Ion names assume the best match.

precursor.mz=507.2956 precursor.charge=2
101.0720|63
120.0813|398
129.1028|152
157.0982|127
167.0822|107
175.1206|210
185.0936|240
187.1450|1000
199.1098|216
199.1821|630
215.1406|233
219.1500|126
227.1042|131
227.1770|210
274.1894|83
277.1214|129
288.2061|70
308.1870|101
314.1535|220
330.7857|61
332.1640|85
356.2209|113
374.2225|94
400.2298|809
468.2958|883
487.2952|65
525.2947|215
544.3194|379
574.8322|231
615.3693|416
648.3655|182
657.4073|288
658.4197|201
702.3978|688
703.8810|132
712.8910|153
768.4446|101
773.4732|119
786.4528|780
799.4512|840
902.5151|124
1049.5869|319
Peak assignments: 175.1206 -> y1; 274.1894 -> y2; 468.2958 -> y4; 615.3693 -> y5; 308.1870 -> y5++; 702.3978 -> y6; 799.4512 -> y7; 400.2298 -> y7++; 215.1406 -> b2; 187.1450 -> a2; 157.0982 -> internal PS-CO; 167.0822 -> internal PS-H2O; 185.0936 -> internal PS; 314.1535 -> internal PSF-H2O; 332.1640 -> internal PSF; 120.0813 -> immonium F
Peptide candidates:
1) TLPSFPPVR (secure, 99%)
Modified residues: none | Elemental formula: C48H76N12O12 | Precursor error: +6.0 ppm | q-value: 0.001 | Source protein: Phenylalanine--tRNA ligase beta subunit (pheT, A0A4V0YR52) | Precursor neutral mass: 1012.577 Da | Residues the ladder does not order: T1-L2

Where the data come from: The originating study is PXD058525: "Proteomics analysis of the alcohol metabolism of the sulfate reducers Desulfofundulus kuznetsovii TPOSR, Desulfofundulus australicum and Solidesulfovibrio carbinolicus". Conditions of this sample: material: cells; genotype: wild type; treatment: electron donor: ethanol; dose: 20 mM; medium: sulfate basal medium with cobalt and vitamin B12; time: mid-exponential phase. Digest: trypsin. The instrument was Orbitrap Exploris 480, and the fragmentation method was HCD.